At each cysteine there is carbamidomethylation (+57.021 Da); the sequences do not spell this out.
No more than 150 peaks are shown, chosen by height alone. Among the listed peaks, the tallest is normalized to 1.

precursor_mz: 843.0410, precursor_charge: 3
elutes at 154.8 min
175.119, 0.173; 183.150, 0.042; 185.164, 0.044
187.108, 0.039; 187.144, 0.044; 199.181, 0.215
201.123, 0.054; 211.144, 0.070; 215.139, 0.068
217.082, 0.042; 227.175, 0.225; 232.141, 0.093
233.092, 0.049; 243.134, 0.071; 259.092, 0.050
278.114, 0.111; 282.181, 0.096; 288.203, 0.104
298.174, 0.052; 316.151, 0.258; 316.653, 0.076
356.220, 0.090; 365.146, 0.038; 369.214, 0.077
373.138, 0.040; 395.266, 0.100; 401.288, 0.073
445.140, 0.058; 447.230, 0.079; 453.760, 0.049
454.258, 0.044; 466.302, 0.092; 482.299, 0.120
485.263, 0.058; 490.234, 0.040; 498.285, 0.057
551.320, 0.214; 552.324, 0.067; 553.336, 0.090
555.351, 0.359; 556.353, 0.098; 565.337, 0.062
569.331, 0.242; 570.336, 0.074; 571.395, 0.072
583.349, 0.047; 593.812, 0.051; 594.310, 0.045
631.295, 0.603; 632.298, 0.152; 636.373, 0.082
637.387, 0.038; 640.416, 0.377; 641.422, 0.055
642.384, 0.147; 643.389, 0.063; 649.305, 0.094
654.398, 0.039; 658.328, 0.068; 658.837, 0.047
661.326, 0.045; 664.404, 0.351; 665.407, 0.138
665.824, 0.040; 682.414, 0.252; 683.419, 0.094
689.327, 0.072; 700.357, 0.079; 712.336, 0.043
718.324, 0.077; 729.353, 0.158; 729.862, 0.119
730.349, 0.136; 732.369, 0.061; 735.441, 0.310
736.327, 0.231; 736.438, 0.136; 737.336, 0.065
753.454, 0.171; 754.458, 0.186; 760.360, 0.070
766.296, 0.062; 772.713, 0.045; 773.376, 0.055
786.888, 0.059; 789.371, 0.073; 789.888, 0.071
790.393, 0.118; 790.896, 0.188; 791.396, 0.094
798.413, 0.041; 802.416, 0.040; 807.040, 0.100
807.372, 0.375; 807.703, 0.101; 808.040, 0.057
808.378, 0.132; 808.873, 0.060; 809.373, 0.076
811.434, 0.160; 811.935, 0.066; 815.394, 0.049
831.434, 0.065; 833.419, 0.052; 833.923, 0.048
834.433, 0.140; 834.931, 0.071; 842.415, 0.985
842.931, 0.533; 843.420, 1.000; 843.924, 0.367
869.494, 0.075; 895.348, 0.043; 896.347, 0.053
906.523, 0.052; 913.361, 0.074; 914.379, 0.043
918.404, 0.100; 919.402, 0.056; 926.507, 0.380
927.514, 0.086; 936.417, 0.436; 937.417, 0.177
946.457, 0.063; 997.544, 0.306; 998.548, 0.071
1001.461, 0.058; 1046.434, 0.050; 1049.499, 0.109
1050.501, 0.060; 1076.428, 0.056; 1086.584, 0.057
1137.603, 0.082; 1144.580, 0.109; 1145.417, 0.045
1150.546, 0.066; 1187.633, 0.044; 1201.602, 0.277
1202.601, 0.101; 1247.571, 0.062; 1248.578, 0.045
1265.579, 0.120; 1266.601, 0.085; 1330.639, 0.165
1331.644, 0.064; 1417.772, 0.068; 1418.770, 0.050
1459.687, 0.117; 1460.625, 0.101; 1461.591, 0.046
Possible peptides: {"YNSSEGGAFYSVDTIEASW(+15.99)NTGR": "90%"}
Calculated monoisotopic mass: 2526.0935 Da
Precursor error: +3.0 ppm
Observed mass: 2526.101 Da
Order not fixed by the main ion series: Y1-N2, S4-A8, S11-V12, N20-T21
Fragment matches: 175.119 (y1) | 232.141 (y2) | 278.114 (b2) | 316.151 (y5-H2O++) | 316.653 (y5-H2O++ isotope) | 365.146 (b3) | 447.230 (y4) | 631.295 (y5-H2O) | 632.298 (y5-H2O isotope) | 649.305 (y5) | 718.324 (y6-H2O) | 736.327 (y6) | 737.336 (y6 isotope) | 766.296 (b8) | 789.371 (y7-H2O) | 807.372 (y7) | 808.378 (y7 isotope) | 895.348 (b9-H2O) | 896.347 (b9-NH3) | 913.361 (b9) | 918.404 (y8-H2O) | 919.402 (y8-H2O isotope) | 936.417 (y8) | 937.417 (y8 isotope) | 1049.499 (y9) | 1050.501 (y9 isotope) | 1076.428 (b10) | 1150.546 (y10) | 1247.571 (y11-H2O) | 1248.578 (y11-H2O isotope) | 1265.579 (y11) | 1461.591 (b14-NH3)

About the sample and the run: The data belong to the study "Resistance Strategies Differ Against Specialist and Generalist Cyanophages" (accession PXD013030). Cleaved with trypsin. Fragment spectra were generated by HCD and measured on Q Exactive.